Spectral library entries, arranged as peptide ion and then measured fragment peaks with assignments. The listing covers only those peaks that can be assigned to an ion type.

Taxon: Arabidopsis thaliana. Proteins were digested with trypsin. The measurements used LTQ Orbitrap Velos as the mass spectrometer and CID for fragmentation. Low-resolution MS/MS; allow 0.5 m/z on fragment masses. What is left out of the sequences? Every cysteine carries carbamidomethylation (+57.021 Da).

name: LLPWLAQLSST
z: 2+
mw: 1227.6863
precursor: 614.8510
mass/charge, relative abundance, ion
227.21, 0.103, b2
407.22, 0.114, y4
482.33, 0.124, a4
510.30, 0.126, b4
535.22, 0.761, y5
536.18, 0.093, y5 M+1
623.49, 0.101, b5
694.48, 1.000, b6
695.49, 0.394, b6 M+1
719.48, 0.170, y7
822.52, 0.271, b7
935.61, 0.163, b8
936.51, 0.089, b8 M+1
1002.51, 0.167, y9
$$$$
Reliability: secure, 99%